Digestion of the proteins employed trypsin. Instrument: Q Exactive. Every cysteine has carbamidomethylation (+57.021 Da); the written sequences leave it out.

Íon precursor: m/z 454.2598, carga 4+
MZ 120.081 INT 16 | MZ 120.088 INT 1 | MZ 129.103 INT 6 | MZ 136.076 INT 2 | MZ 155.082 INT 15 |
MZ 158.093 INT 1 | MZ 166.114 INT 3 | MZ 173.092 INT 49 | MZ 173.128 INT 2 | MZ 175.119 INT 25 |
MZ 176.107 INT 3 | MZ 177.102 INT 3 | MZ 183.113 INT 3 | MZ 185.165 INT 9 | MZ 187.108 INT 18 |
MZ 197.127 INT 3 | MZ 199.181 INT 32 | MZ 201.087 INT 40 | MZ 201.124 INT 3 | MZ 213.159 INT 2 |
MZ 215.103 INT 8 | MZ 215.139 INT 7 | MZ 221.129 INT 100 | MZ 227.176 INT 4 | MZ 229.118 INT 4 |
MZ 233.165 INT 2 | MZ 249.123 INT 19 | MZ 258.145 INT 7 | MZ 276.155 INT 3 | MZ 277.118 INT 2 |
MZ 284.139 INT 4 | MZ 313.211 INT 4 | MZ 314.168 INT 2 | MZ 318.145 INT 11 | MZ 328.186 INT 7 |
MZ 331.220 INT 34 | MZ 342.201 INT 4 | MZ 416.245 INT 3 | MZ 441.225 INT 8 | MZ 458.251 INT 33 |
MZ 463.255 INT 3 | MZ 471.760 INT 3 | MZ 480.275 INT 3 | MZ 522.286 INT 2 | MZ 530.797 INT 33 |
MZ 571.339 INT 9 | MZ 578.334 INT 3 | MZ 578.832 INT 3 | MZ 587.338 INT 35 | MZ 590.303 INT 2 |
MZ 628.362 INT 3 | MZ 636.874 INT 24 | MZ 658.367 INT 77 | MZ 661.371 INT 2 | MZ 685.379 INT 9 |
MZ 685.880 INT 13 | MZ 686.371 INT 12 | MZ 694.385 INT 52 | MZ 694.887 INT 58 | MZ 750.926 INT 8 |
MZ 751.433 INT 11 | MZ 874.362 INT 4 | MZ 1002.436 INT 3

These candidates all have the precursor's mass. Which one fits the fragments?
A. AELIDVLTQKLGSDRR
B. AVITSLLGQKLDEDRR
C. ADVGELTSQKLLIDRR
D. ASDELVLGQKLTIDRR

A (AELIDVLTQKLGSDRR). Count of matched b and y ions: 14 for A, 3 for B, 5 for C and 5 for D.

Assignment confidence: very high
What each peak is: y1 = 175.119; y2 = 331.220; y2 2+ = 166.114; y5 = 590.303; y7 2+ = 416.245; y8 2+ = 480.275; y9 2+ = 530.797; y10 2+ = 587.338; y11 2+ = 636.874; y12 2+ = 694.385; y12 3+ = 463.255; y13 2+ = 750.926; b2 = 201.087; b3 = 314.168; y1-NH3 = 158.093; y2-H2O = 313.211; y6-H2O = 685.379; y8-NH3 2+ = 471.760; y9-NH3 2+ = 522.286; y10-H2O 2+ = 578.334; y10-NH3 2+ = 578.832; y11-NH3 2+ = 628.362; y12-NH3 2+ = 685.880; a2 = 173.092; internal-VL-CO = 185.165; internal-DV-CO = 187.108; internal-LT-H2O = 197.127; internal-LI-CO = 199.181; internal-ID-CO = 201.124; internal-VL = 213.159; internal-DV = 215.103; internal-LT = 215.139; internal-LI = 227.176; internal-ID = 229.118; internal-LGS = 258.145; internal-IDV = 328.186; internal-LID = 342.201; y12-NH3 2+ isotope = 686.371; y12 2+ isotope = 694.887; y13 2+ isotope = 751.433